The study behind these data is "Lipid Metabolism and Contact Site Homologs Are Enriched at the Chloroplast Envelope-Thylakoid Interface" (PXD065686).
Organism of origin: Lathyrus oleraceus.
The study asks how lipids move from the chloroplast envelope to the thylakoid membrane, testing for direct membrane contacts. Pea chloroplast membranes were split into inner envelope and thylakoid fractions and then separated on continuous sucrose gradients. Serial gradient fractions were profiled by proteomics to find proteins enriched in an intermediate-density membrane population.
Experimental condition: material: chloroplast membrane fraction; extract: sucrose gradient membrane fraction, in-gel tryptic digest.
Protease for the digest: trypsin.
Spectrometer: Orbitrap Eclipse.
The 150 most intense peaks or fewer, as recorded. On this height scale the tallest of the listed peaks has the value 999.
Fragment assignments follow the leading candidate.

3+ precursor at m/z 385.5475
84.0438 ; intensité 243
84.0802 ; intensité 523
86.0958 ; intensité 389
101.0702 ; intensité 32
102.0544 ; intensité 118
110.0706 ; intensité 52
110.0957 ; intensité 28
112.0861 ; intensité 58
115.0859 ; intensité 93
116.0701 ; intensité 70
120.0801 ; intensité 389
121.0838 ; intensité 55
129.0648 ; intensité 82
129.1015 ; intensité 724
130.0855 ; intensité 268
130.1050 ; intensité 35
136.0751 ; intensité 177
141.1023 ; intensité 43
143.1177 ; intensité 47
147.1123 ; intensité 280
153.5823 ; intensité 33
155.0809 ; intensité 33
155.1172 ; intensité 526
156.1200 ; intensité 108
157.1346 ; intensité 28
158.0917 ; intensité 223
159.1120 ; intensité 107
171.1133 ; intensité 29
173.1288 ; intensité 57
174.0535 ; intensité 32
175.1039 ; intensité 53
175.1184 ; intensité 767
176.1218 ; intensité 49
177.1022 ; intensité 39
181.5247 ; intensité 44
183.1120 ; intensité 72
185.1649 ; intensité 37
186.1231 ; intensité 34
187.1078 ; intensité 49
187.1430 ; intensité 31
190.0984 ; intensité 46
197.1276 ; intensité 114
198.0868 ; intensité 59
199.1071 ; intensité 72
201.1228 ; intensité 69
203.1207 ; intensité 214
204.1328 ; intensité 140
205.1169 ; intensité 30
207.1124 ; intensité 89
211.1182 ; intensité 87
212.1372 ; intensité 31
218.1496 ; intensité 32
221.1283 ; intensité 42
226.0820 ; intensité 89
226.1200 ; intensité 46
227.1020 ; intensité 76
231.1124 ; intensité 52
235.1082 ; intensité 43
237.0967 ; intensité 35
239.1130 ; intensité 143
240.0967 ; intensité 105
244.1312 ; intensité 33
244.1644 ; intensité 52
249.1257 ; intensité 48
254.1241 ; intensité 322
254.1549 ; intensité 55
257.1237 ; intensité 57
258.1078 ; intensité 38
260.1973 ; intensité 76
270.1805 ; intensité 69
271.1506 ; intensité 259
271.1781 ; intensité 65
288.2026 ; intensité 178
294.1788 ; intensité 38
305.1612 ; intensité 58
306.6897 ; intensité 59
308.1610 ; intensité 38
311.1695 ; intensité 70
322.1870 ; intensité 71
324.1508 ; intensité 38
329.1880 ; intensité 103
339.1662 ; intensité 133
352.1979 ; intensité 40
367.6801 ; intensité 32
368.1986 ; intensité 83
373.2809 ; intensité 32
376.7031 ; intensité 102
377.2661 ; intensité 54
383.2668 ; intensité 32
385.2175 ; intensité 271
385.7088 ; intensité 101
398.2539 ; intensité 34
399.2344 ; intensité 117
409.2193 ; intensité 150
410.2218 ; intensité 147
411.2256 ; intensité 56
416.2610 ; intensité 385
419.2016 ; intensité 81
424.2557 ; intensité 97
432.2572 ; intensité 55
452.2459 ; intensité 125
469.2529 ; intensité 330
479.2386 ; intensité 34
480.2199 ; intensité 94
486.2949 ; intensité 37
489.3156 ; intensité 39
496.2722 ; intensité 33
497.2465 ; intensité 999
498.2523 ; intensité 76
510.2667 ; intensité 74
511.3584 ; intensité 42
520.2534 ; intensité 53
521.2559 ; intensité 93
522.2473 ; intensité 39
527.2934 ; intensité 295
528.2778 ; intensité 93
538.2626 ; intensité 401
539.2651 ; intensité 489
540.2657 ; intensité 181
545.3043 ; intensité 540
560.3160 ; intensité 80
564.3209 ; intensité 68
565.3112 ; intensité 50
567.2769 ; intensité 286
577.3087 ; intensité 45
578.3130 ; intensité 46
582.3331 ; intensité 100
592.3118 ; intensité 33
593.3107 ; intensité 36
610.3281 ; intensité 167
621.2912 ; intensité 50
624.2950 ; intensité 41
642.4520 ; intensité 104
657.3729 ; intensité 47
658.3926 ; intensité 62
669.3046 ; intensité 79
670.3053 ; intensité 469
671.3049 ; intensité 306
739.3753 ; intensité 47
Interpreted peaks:
m/z 84.0438: immonium E-18
m/z 86.0958: immonium L/I
m/z 101.0702: immonium Q
m/z 102.0544: immonium E
m/z 112.0861: immonium R-17
m/z 158.0917: y1-17
m/z 175.1184: y1
m/z 176.1218: y1+i
m/z 249.1257: b4(2+)
m/z 254.1241: b2-17
m/z 271.1506: b2
m/z 271.1781: y2-17
m/z 288.2026: y2
m/z 368.1986: b3
m/z 399.2344: y3-17
m/z 416.2610: y3
m/z 469.2529: a4
m/z 479.2386: b4-18
m/z 480.2199: b4-17
m/z 497.2465: b4
m/z 498.2523: b4+i
m/z 527.2934: y4-18
m/z 528.2778: y4-17
m/z 545.3043: y4
m/z 582.3331: a5
m/z 610.3281: b5
m/z 658.3926: y5
m/z 739.3753: b6
Best hit: NRPEIEQLR [99%]
Theoretical neutral mass: 1153.6204 Da; Precursor error: +0.3 ppm; Matched intensity: 35%; Backbone bonds with an ion: 7 of 8; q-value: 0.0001; From protein: HVA22-like protein (KIW84_050439, A0A9D4WJW5); Protein positions: 30-38; Species: Pisum sativum; Precursor neutral mass: 1153.621 Da